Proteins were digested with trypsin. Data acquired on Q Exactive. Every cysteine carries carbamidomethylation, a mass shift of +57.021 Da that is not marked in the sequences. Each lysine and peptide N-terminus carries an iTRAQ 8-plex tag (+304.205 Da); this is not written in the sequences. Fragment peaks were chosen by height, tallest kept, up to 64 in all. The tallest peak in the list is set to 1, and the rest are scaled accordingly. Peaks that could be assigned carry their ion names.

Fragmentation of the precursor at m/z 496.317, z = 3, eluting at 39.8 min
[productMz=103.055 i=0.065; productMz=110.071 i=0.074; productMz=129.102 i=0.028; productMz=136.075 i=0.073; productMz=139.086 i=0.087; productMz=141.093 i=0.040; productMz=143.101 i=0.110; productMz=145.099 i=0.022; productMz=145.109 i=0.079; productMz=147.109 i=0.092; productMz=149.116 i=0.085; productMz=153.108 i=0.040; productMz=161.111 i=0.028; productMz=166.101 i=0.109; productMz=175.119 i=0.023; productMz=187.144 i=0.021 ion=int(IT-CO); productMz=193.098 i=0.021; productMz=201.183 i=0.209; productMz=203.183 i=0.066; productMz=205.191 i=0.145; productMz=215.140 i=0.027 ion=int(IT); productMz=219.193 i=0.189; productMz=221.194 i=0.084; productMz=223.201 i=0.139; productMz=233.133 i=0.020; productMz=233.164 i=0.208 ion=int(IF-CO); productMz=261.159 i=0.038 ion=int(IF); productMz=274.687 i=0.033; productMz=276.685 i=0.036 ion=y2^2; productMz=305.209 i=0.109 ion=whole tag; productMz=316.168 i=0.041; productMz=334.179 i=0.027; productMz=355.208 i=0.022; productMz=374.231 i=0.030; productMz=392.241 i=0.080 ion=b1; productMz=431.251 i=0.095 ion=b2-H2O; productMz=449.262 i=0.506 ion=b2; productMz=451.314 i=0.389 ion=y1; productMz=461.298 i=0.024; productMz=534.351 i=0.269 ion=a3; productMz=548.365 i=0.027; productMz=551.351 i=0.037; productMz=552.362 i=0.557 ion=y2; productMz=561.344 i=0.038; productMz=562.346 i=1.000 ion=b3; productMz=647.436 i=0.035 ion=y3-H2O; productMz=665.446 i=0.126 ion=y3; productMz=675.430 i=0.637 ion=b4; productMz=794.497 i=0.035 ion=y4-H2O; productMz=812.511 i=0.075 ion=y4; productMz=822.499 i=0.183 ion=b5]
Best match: SGIIFITK
P(correct): 99%
Other candidates: none close
Elemental formula: C56[13C]14H119N15[15N]2O17 | Theoretical neutral mass: 1485.9380 Da | Intensity explained: 68% | Backbone bonds with an ion: 7 of 7 | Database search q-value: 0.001 | Order not fixed by the main ion series: none